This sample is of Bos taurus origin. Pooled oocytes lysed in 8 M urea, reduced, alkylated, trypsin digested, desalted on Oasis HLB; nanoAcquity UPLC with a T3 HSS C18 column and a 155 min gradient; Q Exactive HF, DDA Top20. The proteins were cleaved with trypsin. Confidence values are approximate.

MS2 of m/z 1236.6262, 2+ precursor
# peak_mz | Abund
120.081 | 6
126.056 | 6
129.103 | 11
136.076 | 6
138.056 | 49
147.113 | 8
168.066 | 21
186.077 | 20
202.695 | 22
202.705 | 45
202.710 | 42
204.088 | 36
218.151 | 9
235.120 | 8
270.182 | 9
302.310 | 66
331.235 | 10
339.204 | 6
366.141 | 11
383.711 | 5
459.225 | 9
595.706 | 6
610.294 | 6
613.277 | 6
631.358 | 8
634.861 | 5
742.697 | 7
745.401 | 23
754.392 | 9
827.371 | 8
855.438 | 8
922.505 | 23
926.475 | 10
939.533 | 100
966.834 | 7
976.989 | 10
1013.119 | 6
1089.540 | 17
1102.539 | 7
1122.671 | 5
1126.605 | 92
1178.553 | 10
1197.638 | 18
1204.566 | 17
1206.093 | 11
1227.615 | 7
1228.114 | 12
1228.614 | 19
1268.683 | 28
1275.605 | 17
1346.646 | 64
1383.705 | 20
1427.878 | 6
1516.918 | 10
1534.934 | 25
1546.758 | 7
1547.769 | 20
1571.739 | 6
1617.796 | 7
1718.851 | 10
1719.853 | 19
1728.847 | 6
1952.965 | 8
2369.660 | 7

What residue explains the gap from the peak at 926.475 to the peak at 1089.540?
With a residue mass of 163.063, tyrosine (Y) matches the gap of 163.065.

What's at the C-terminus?
It is lysine (K).

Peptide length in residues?
It has 23 residues.

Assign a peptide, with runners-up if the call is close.
VGIYSPHTAYDAAPQGVNNWLAK
Certainty: confident, 99%

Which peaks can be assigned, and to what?
- 129.103: a2
- 136.076: Y immonium
- 147.113: y1
- 218.151: y2
- 235.120: int. PH
- 270.182: b3
- 331.235: y3
- 610.294: int. PQGVNN
- 631.358: y5
- 745.401: y6
- 754.392: b7
- 855.438: b8
- 926.475: b9
- 976.989: y18²⁺
- 1089.540: b10
- 1126.605: y10
- 1197.638: y11
- 1204.566: b11
- 1227.615: parent-H2O²⁺
- 1228.114: parent-NH3²⁺
- 1228.614: parent-NH3²⁺+i
- 1268.683: y12
- 1275.605: b12
- 1346.646: b13
- 1383.705: y13
- 1546.758: y14
- 1617.796: y15
- 1718.851: y16
- 1719.853: y16+i
- 1952.965: y18

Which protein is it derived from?
NIF3-like protein 1 (NIF3L1, Q05B89), residues 121 to 143.